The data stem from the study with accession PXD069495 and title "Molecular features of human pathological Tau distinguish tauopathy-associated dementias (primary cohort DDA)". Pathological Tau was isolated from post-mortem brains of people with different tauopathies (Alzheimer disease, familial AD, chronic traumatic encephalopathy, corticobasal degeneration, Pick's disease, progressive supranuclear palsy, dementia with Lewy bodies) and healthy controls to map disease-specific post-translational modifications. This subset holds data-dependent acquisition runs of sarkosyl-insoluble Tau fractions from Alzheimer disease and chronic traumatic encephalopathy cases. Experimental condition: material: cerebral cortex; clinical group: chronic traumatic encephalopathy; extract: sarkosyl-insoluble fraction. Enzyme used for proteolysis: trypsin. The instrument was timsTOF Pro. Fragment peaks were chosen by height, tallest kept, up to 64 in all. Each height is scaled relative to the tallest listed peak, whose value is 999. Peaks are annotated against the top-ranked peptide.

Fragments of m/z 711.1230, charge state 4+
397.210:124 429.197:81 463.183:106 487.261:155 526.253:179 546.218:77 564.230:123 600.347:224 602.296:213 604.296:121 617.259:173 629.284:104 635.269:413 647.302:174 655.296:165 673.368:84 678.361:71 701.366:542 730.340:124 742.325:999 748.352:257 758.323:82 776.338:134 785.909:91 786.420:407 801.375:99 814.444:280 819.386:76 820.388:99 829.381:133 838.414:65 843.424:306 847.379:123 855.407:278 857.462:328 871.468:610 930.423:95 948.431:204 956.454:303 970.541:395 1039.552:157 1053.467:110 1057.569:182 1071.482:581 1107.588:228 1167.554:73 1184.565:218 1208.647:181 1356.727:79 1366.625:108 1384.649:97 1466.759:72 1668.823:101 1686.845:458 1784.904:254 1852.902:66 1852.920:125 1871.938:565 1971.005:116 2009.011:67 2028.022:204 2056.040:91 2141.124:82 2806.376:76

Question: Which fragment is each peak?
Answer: 487.261 -> y4, 600.347 -> y5, 786.420 -> y6, 857.462 -> y7, 1107.588 -> y9, 1208.647 -> y10, 678.361 -> y11(2+), 785.909 -> y13(2+), 843.424 -> y14(2+), 1784.904 -> y15, 1971.005 -> y17, 2028.022 -> y18, 2141.124 -> y19, 602.296 -> b5, 701.366 -> b6, 814.444 -> b7, 871.468 -> b8, 970.541 -> b9, 1057.569 -> b10, 1871.938 -> b17, 2056.040 -> b19, 1466.759 -> y12-NH3, 1668.823 -> y14-NH3, 1039.552 -> b10-H2O, 673.368 -> a6

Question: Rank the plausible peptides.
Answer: KLGC(pam)EVLGVSVDSQFTHLAWINTPR (prob. 99%)

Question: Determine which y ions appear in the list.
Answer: y4, y5, y6, y7, y9, y10, y11, y13, y14, y15, y17, y18 and y19.